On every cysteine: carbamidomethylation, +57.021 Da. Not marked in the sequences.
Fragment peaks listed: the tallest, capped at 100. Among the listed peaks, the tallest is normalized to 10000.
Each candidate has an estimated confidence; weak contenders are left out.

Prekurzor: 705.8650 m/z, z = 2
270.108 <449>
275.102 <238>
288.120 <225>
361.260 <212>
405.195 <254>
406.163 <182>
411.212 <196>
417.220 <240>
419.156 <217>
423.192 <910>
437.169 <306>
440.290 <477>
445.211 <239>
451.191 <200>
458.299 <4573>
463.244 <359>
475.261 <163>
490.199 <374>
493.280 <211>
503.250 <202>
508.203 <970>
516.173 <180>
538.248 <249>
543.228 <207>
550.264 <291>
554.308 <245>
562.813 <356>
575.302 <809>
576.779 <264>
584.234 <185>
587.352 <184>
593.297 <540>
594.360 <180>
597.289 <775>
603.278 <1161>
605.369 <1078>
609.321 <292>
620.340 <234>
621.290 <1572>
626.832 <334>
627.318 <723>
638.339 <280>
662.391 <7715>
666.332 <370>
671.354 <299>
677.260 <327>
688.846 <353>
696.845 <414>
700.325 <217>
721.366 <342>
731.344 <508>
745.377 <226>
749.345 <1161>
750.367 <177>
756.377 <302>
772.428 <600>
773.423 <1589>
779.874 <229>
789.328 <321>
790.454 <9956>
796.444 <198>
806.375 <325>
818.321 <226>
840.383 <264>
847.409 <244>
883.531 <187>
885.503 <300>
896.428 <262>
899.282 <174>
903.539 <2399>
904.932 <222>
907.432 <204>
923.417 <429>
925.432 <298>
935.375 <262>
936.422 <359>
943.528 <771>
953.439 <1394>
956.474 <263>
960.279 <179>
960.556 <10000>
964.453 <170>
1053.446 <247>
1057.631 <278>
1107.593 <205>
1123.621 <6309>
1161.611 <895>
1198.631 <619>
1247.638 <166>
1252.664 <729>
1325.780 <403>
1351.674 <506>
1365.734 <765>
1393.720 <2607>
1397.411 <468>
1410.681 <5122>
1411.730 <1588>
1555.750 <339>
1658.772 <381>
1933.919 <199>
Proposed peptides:
1) ASEYGIQGFPTIK [very strong, 99%]
Modified residues: none
Matched intensity: 65%
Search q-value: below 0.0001
Observed mass: 1409.715 Da
Stretches of unproven order: A1-S2, P10-K13
Matched peaks: 458.299 [y4], 605.369 [y5 +F], 662.391 [y6 +G], 790.454 [y7 +Q], 903.539 [y8 +I], 960.556 [y9 +G], 1123.621 [y10 +Y], 1252.664 [y11 +E], 626.832 [y11++], 288.120 [b3 +ASE], 451.191 [b4 +Y], 508.203 [b5 +G], 621.290 [b6 +I], 749.345 [b7 +Q], 806.375 [b8 +G], 953.439 [b9 +F], 440.290 [y4-H2O], 587.352 [y5-H2O], 773.423 [y7-NH3], 943.528 [y9-NH3], 270.108 [b3-H2O], 490.199 [b5-H2O], 603.278 [b6-H2O], 731.344 [b7-H2O], 936.422 [b9-NH3], 423.192 [a4], 593.297 [a6], 437.169 [int(SEYG)]

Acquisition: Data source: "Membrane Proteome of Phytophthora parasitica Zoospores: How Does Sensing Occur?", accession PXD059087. Derived from Phytophthora nicotianae. Proteolysis was carried out with trypsin. Data were collected on timsTOF Pro.